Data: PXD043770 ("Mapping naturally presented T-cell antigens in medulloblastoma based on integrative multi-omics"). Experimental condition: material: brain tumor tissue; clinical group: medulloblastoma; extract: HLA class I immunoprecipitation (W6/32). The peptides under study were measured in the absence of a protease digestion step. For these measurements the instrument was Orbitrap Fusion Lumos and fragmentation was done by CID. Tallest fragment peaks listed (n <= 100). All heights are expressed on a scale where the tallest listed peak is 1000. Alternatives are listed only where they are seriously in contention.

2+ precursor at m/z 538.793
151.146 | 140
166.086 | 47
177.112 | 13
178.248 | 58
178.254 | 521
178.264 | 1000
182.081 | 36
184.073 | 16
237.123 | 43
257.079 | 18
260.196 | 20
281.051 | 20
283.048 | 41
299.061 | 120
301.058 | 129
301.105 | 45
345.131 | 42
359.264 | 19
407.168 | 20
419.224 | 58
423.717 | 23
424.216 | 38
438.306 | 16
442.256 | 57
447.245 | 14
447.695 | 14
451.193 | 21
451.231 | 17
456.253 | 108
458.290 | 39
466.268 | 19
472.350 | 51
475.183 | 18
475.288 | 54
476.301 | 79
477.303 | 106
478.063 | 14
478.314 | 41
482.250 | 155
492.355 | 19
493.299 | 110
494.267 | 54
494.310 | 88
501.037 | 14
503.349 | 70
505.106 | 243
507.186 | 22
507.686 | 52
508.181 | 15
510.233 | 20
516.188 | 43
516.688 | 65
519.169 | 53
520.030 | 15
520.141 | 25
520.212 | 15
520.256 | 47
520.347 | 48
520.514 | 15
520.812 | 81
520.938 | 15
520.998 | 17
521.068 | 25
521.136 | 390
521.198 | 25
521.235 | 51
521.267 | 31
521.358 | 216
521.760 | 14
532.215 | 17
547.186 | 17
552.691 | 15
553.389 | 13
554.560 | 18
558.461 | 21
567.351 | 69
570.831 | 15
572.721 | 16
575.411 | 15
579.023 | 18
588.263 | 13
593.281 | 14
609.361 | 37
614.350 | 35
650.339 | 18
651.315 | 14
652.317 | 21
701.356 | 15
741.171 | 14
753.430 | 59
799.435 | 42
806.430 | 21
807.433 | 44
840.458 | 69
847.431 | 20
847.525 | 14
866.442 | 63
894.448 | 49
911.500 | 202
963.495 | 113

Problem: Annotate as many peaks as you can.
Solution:
y1 166.086
y2 237.123
b4 438.306
b8-H2O 2+ 447.245
b8 2+ 456.253
y8 2+ 482.250
y4 510.233
b5 567.351
b6 753.430
b7 840.458
y7 866.442
b8 911.500
y8 963.495

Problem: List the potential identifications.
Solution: IPKVEWSAF - 99%

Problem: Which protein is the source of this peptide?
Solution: Multifunctional methyltransferase subunit TRM112-like protein (TRMT112, Q9UI30), residues 46 to 54.

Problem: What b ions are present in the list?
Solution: b4, b5, b6, b7 and b8.

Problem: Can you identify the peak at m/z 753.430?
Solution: The peak at m/z 753.430 is the ion b6, which here means the first 6 residues (IPKVEW), charge 1+.

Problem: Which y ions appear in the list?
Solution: y1, y2, y4, y7 and y8.